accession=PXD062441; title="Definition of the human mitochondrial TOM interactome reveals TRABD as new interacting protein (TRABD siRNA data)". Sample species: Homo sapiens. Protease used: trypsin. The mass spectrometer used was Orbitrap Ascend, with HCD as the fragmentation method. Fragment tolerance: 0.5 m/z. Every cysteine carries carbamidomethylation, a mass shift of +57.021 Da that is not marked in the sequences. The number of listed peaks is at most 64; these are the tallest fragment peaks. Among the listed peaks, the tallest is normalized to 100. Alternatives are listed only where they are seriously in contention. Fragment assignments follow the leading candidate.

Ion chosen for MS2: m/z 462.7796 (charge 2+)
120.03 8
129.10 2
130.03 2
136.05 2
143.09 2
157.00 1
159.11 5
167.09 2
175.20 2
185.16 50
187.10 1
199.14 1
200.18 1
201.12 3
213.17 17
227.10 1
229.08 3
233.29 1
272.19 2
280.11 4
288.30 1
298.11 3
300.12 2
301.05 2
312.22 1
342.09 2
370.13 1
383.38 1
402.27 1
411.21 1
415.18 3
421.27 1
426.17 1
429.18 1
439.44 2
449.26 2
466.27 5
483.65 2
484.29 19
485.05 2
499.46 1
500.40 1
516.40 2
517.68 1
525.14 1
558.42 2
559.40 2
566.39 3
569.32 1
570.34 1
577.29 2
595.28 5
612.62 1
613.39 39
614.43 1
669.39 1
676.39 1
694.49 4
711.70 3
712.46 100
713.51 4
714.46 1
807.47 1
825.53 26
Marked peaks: 484.29 y3, 613.39 y4, 712.46 y5, 825.53 y6, 213.17 b2, 167.09 y1-18, 466.27 y3-18, 595.28 y4-18, 694.49 y5-18, 185.16 y1 or a2, 159.11 immonium W, 614.43 y4 iso1, 713.51 y5 iso1
Sequences that fit: {"VLVEWLR(+10.01)": "firm"}
Molecular formula: C38[13C]6H71N7[15N]4O10 | Precursor mass error: -2.3 ppm | Explained intensity: 75% | Cleavages seen: 4 of 6 | Taxon: Homo sapiens